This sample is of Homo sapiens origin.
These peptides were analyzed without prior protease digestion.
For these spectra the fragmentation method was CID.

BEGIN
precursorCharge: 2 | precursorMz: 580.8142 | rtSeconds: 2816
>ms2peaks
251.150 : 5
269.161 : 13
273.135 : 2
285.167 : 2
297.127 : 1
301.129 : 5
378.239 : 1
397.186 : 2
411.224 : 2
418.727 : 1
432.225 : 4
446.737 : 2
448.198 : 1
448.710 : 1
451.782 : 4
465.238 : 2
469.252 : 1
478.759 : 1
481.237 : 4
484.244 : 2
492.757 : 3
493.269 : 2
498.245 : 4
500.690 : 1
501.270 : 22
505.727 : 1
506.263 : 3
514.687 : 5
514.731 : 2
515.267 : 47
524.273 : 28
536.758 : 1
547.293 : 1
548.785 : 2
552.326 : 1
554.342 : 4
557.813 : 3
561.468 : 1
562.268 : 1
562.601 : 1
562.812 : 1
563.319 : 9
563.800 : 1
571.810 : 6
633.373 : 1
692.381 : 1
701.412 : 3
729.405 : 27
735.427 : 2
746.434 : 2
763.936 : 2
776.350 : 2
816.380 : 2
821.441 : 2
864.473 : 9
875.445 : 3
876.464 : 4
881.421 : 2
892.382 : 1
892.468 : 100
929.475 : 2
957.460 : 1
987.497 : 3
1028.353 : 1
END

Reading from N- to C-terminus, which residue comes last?
The residue is leucine or isoleucine (L/I).

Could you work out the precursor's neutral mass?
Taking the proton mass 1.00728 off the m/z and then multiplying by 2 gives 1159.614 Da.

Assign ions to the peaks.
* 269.161 = y2
* 432.225 = y3
* 692.381 = y5
* 876.464 = y7
* 285.167 = b2
* 469.252 = b4
* 729.405 = b6
* 892.468 = b7
* 446.737 = b7(2+)
* 515.267 = b8(2+)
* 251.150 = y2-H2O
* 987.497 = y8-NH3
* 875.445 = b7-NH3
* 506.263 = b8-H2O(2+)
* 701.412 = a6
* 864.473 = a7
* 571.810 = p-H2O(2+)
* 273.135 = internal YH-CO
* 301.129 = internal YH
* 448.198 = internal FYH

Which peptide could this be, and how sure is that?
RQPSLFYHL (99%)